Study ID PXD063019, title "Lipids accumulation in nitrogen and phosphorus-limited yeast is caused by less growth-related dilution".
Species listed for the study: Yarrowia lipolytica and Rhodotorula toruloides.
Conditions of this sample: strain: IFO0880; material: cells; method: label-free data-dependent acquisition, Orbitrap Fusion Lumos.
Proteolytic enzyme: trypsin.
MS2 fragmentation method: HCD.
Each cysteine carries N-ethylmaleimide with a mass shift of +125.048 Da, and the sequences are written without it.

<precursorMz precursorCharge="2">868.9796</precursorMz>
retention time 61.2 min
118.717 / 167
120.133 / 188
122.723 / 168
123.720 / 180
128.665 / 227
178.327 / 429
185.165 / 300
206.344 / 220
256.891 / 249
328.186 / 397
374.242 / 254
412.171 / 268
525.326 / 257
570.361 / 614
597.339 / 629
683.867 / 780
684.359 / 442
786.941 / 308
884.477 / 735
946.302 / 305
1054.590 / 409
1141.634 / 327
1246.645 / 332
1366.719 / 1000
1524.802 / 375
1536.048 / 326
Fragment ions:
| m/z | ion |
|---|---|
| 185.165 | a2 |
| 597.339 | y5 |
| 683.867 | y13^2 |
| 684.359 | y6 |
| 884.477 | y8 |
| 1054.590 | y10 |
| 1141.634 | y11 |
| 1366.719 | y13 |
| 1524.802 | y15 |
Interpretation: LVASPQSGISLSPPVER
How sure: 0.90
Mods: none
Elemental formula: C76H129N21O25
Error: -1.3 ppm
Matched intensity: 51%
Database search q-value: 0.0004
From protein: BY PROTMAP: gi|647395577|emb|CDR37101.1| RHTO0S02e10792g1_1 [Rhodosporidium toruloides] (FGENESH: predicted gene_1.112, A0A0K3CAT2)
Residues: 348-364
Protein's organism: Rhodotorula toruloides
Neutral mass: 1735.945 Da
Order taken from the database: L1-V2, A3-S4, P5-Q6, G8-I9, S10-L11, P13-R17